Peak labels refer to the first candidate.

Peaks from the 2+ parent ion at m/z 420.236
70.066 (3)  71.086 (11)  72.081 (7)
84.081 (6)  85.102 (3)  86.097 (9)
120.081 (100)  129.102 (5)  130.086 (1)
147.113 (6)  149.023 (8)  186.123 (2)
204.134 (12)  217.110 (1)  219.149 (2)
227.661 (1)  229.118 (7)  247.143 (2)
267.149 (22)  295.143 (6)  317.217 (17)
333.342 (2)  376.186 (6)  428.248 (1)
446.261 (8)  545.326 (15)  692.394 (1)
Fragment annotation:
- y(1) +K, 147.113
- y(2) +G, 204.134
- y(3) +L, 317.217
- y(4) +E, 446.261
- y(5) +V, 545.326
- y(6) +F, 692.394
- b(2) +FF, 295.143
- y(1)-H2O, 129.102
- y(1)-NH3, 130.086
- y(2)-H2O, 186.123
- y(4)-H2O, 428.248
- a(2), 267.149
- internal FV-CO, 219.149
- internal VE, 229.118
- internal FV, 247.143
- internal FVE, 376.186
- immonium V, 72.081
- immonium K-NH3, 84.081
- immonium L/I, 86.097
- immonium F, 120.081
Putative peptide: FFVELGK (confidence 99%)
Calculated mass: 838.4589 Da | Species: Saccharomyces cerevisiae | Precursor neutral mass: 838.457 Da | Peptide ends: one end was not made by the enzyme

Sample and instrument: Organism of origin: Saccharomyces cerevisiae. Experimental condition: strain: BY4741; material: cells; genotype: NAT3-protein A tagged; treatment: bait Nat3p (NatB); extract: IgG affinity purification of translating ribosomes (sel-TRAP). Peptides were generated by digestion with trypsin. Instrument used: Q Exactive. Fragmentation used: HCD.